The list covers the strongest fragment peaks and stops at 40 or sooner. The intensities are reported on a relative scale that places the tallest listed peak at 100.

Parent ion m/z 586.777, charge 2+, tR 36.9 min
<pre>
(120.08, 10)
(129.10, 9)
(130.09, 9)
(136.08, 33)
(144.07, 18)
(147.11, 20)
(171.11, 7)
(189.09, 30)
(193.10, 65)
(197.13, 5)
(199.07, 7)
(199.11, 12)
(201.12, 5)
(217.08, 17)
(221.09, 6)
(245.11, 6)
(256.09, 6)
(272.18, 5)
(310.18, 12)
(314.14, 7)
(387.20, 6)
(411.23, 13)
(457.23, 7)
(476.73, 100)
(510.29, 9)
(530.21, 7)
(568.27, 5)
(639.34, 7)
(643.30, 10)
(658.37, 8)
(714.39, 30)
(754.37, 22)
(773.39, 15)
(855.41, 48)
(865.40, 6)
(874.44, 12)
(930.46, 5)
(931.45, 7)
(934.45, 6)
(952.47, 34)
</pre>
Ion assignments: 147.11 (y1 +K) | 310.18 (y2 +Y) | 639.34 (y5 +SEL) | 754.37 (y6 +D) | 855.41 (y7 +T) | 952.47 (y8 +P) | 476.73 (y8++) | 221.09 (b2 +GY) | 129.10 (y1-H2O) | 130.09 (y1-NH3) | 934.45 (y8-H2O) | 193.10 (a2) | 171.11 (int PT-CO) | 189.09 (int TD-CO) | 199.07 (int TD-H2O) | 199.11 (int PT) | 217.08 (int TD) | 314.14 (int PTD) | 530.21 (int PTDSE) | 643.30 (int PTDSEL) | 136.08 (imm. Y)
Interpretation: GYPTDSELYK
Est. probability: 0.99
PTMs: none; Calculated monoisotopic mass: 1171.5397 Da; Bonds covered: 6 of 9; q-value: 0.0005; Specificity: one end was not made by the enzyme

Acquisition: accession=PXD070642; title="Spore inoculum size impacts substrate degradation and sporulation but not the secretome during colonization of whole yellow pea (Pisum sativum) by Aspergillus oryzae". The study covers Lathyrus oleraceus and Aspergillus oryzae RIB40. The protease used was trypsin. Instrument = Orbitrap Exploris 480.